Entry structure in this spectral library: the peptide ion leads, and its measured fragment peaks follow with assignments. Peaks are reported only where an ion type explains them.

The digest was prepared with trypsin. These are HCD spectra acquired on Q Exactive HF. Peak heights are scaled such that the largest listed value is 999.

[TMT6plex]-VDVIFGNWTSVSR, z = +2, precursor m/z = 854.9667
	230.171/999 <intact tag>
	444.266/696 <b2>
	543.334/238 <b3>
	120.081/174 <F immonium>
	656.419/169 <b4>
	301.244/153 <a1>
	175.119/151 <y1>
	159.092/149 <W immonium>
	329.239/135 <b1>
	974.552/88 <b7>
	1265.667/66 <y11>
	1053.512/63 <y9>
	158.093/61 <y1-NH3>
	515.340/56 <a3>
	906.444/48 <y8>
	803.488/44 <b5>
	169.097/42 <internal-SV-H2O>
	1166.596/38 <y10>
	187.108/37 <internal-SV>
	245.124/37 <y2-NH3>
	319.141/26 <internal-FGN>
	1380.691/25 <y12>
	112.087/24 <R-NH3 immonium>
	262.151/24 <y2>
Reliability: 99%

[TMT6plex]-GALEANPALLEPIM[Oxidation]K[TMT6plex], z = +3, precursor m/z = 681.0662
	230.170/999 <intact tag>
	785.436/860 <b6>
	376.276/653 <y1>
	669.450/510 <y4-CH4SO>
	600.356/452 <b4>
	459.313/400 <y2-CH4SO>
	671.393/220 <b5>
	471.313/213 <b3>
	523.312/175 <y2>
	367.228/138 <y4(2+)>
	733.449/130 <y4>
	572.397/130 <y3-CH4SO>
	358.229/115 <b2>
	953.527/103 <b8>
	282.181/95 <internal-PAL>
	318.701/75 <y3(2+)>
	767.426/60 <b6-H2O>
	768.406/52 <b6-NH3>
	330.234/49 <a2>
	287.192/48 <b1>
	286.702/43 <y3-CH4SO(2+)>
	757.441/42 <a6>
	636.394/41 <y3>
	102.055/39 <E immonium>
Reliability: 99%

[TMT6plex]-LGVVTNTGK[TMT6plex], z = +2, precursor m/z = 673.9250
	230.170/999 <intact tag>
	343.255/190 <b1>
	400.276/170 <b2>
	376.276/151 <y1>
	315.260/128 <a1>
	499.345/123 <b3>
	471.350/78 <a3>
	433.298/67 <y2>
	598.413/58 <b4>
	749.437/47 <y5>
	534.345/35 <y3>
	1004.594/34 <y8>
	416.271/33 <y2-NH3>
	848.504/31 <y6>
	648.388/29 <y4>
	517.318/17 <y3-NH3>
	699.461/16 <b5>
	372.281/15 <a2>
Reliability: 99%